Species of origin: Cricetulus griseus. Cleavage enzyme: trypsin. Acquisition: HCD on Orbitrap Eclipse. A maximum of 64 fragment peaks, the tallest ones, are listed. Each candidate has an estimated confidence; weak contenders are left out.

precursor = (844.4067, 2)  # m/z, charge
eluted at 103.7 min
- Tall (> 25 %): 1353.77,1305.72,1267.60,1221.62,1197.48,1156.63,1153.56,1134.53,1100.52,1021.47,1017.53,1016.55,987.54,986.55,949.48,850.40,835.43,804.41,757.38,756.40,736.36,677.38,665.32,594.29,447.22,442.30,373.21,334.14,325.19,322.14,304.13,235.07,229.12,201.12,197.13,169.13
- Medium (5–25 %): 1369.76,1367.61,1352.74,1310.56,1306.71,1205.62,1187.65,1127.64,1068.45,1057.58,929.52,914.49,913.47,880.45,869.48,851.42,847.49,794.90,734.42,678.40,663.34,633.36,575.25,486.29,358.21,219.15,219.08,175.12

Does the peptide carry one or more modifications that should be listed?
No, none.

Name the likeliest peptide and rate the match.
SSFVNGFVNAAFGQDK
Estimated probability: 99%
Next best: none

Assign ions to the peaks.
304.13: b_3-H2O, 1267.60: y_12, 1153.56: y_11, 850.40: y_8, 949.48: y_9, 322.14: b_3, 665.32: y_6, 736.36: y_7, 594.29: y_5, 447.22: y_4, 575.25: b_6-NH3

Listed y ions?
y4, y5, y6, y7, y8, y9, y11 and y12.

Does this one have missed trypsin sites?
None.

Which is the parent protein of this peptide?
26S proteasome non-ATPase regulatory subunit 2 (Psmd2, A0A061IBI6), residues 374 to 389 (not unique: other genes encoding it, 1).